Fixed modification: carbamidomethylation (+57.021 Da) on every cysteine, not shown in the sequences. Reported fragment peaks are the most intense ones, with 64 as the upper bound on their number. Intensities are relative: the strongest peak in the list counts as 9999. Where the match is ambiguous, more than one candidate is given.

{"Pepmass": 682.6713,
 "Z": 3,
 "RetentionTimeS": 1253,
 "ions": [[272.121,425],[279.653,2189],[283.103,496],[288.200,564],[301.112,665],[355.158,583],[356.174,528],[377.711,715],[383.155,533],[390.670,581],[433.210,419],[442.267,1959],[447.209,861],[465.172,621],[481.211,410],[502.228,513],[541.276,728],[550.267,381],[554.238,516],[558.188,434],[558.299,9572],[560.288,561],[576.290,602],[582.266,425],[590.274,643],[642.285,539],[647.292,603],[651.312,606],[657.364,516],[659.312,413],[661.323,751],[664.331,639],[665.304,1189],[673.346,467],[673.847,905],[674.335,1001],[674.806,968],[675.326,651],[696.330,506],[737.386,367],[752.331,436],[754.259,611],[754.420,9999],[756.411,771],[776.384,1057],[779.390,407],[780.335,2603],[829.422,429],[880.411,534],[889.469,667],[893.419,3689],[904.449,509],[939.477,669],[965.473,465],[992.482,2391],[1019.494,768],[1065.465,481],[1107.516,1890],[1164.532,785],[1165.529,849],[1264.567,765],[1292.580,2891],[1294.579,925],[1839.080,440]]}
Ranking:
  TFDRMEIVDGQPVPTGQR 0.90
Modifications: none
Molecular formula: C87H140N26O29S
Monoisotopic mass: 2045.0000 Da
Precursor error: -3.9 ppm
Intensity explained: 58%
Cleavages seen: 8 of 17
Residues whose order the peaks leave open: T1-E6, P14-R18
Labelled peaks: 558.299 -> y5; 279.653 -> y5 2+; 657.364 -> y6; 754.420 -> y7; 377.711 -> y7 2+; 780.335 -> b6; 390.670 -> b6 2+; 893.419 -> b7; 447.209 -> b7 2+; 992.482 -> b8; 1107.516 -> b9; 1164.532 -> b10; 1292.580 -> b11; 541.276 -> y5-NH3; 737.386 -> y7-NH3; 301.112 -> int. DGQ; 1165.529 -> b10 isotope

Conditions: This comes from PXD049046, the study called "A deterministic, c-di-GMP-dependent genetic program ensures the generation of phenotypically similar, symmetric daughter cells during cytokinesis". Taxon: Myxococcus xanthus. Recorded for this sample: material: cells; treatment: biotin 100 µM and cephalexin 35 µg/ml; time: 4 h; medium: 1% CTT liquid medium; extract: streptavidin enrichment of biotinylated proteins, on-bead tryptic digest. Enzyme used for proteolysis: trypsin. How were the spectra acquired? On Orbitrap Exploris 480, using HCD.